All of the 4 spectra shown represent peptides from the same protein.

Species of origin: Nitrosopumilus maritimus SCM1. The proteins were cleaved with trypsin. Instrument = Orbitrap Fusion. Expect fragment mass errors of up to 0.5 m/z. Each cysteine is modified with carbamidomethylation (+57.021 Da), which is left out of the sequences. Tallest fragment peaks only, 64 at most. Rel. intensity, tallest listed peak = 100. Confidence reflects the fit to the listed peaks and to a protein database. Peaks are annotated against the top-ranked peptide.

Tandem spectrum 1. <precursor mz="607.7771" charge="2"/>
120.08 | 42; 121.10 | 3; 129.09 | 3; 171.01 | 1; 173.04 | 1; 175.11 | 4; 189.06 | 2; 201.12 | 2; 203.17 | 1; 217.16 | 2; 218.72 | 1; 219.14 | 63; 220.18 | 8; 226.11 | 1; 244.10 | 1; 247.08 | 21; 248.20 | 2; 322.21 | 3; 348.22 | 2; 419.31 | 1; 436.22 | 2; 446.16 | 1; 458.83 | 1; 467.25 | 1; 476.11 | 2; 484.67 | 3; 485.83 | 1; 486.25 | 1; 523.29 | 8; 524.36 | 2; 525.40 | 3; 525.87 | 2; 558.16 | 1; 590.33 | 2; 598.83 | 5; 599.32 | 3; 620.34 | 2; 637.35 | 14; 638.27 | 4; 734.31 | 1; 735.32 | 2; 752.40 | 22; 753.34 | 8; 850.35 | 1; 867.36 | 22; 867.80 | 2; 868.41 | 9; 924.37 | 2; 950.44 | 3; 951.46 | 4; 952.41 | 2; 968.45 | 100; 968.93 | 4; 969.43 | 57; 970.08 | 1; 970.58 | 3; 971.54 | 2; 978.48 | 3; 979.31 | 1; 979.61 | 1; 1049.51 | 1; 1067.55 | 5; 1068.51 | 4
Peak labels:
| m/z | ion |
|---|---|
| 175.11 | y1 +R |
| 322.21 | y2 +F |
| 436.22 | y3 +N |
| 523.29 | y4 +S |
| 637.35 | y5 +N |
| 752.40 | y6 +D |
| 867.36 | y7 +D |
| 968.45 | y8 +T |
| 484.67 | y8++ |
| 1067.55 | y9 +V |
| 247.08 | b2 +FV |
| 348.22 | b3 +T |
| 620.34 | y5-NH3 |
| 735.32 | y6-NH3 |
| 950.44 | y8-H2O |
| 951.46 | y8-NH3 |
| 525.40 | y9-H2O++ |
| 219.14 | a2 |
| 598.83 | precursor-H2O++ |
| 524.36 | y4 13C |
| 638.27 | y5 13C |
| 753.34 | y6 13C |
| 952.41 | y8-NH3 13C |
| 1068.51 | y9 13C |
ID: FVTDDNSNFR
Probability: 0.99

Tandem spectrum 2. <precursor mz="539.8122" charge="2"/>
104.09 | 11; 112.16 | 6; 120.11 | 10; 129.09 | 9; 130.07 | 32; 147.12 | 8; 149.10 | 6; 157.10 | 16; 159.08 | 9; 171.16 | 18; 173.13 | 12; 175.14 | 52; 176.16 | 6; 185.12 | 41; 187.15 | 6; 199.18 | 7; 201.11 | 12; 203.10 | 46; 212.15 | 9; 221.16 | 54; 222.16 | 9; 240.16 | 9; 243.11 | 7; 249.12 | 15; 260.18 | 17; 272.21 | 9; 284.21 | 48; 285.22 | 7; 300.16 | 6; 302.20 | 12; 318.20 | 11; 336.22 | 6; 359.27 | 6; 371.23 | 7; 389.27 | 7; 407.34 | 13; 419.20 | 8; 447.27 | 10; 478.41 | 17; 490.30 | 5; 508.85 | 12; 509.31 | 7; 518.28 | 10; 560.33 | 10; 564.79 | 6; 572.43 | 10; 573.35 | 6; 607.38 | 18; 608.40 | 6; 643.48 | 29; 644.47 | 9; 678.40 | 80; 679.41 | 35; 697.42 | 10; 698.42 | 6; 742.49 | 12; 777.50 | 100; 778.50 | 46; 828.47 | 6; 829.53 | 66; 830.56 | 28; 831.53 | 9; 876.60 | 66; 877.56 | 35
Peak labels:
| m/z | ion |
|---|---|
| 147.12 | y1 +K |
| 260.18 | y2 +L |
| 407.34 | y3 +F |
| 478.41 | y4 +A |
| 607.38 | y5 +E |
| 678.40 | y6 +A |
| 777.50 | y7 +V |
| 876.60 | y8 +V |
| 203.10 | b2 +TT |
| 302.20 | b3 +V |
| 129.09 | y1-H2O |
| 185.12 | b2-H2O |
| 284.21 | b3-H2O |
| 175.14 | a2 |
| 120.11 | immonium F |
| 608.40 | y5 13C |
| 679.41 | y6 13C |
| 778.50 | y7 13C |
| 877.56 | y8 13C |
ID: TTVVAEAFLK
Probability: 0.99

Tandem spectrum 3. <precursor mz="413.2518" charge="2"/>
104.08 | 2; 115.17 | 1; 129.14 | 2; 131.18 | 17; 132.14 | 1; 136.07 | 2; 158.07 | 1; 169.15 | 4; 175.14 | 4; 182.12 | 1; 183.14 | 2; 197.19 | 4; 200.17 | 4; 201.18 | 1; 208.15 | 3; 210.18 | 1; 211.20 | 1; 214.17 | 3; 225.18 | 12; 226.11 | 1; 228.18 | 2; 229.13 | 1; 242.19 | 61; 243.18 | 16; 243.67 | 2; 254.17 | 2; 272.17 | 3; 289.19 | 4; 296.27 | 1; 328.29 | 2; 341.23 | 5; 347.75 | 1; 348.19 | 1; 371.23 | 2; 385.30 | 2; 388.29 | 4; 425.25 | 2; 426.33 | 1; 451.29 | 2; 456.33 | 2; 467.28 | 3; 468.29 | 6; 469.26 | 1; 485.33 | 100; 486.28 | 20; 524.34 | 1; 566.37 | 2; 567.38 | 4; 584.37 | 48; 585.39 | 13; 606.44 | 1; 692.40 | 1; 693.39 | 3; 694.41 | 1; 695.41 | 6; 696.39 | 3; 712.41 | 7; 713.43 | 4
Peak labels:
| m/z | ion |
|---|---|
| 175.14 | y1 +R |
| 289.19 | y3 +GG |
| 388.29 | y4 +V |
| 485.33 | y5 +P |
| 584.37 | y6 +V |
| 712.41 | y7 +Q |
| 242.19 | b2 +IQ |
| 341.23 | b3 +V |
| 272.17 | y3-NH3 |
| 371.23 | y4-NH3 |
| 467.28 | y5-H2O |
| 468.29 | y5-NH3 |
| 567.38 | y6-NH3 |
| 695.41 | y7-NH3 |
| 225.18 | b2-NH3 |
| 469.26 | y5-NH3 13C |
| 486.28 | y5 13C |
| 585.39 | y6 13C |
| 696.39 | y7-NH3 13C |
| 713.43 | y7 13C |
ID: IQVPVGGR
Probability: 0.99

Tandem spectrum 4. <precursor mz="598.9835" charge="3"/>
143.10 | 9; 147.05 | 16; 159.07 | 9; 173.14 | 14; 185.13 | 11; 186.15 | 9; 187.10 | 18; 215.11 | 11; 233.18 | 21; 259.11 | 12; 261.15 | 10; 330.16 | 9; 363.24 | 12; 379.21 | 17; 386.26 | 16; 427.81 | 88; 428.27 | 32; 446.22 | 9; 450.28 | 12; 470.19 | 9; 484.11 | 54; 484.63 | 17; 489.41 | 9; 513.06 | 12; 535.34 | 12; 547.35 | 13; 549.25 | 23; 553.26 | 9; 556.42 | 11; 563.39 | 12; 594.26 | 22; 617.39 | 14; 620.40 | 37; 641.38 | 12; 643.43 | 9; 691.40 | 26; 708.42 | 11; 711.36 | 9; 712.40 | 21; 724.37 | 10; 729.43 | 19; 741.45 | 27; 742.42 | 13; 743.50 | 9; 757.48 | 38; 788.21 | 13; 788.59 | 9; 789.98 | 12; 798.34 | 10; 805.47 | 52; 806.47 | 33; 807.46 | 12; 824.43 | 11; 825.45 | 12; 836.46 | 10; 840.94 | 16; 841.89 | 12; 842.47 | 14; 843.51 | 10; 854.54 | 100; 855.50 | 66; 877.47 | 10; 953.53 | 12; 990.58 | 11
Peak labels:
| m/z | ion |
|---|---|
| 147.05 | y1 +K |
| 450.28 | y4 +M(ox)GV |
| 549.25 | y5 +V |
| 620.40 | y6 +A |
| 691.40 | y7 +A |
| 805.47 | y8 +N |
| 724.37 | y14++ |
| 261.15 | b2 +IF |
| 877.47 | b8 |
| 990.58 | b9 +I |
| 553.26 | b10++ +N |
| 330.16 | b3-H2O |
| 233.18 | a2 |
ID: IFSTVEEAINAAVM(ox)GVK
Probability: 0.99

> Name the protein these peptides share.
Succinate--CoA ligase (ADP-forming) (Nmar_1123, A9A4P1).

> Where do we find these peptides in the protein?
IQVPVGGR (46-53), FVTDDNSNFR (202-211), TTVVAEAFLK (308-317), IFSTVEEAINAAVMGVK (351-367).

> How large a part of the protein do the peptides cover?
covered=45; length=368 residues; coverage=12%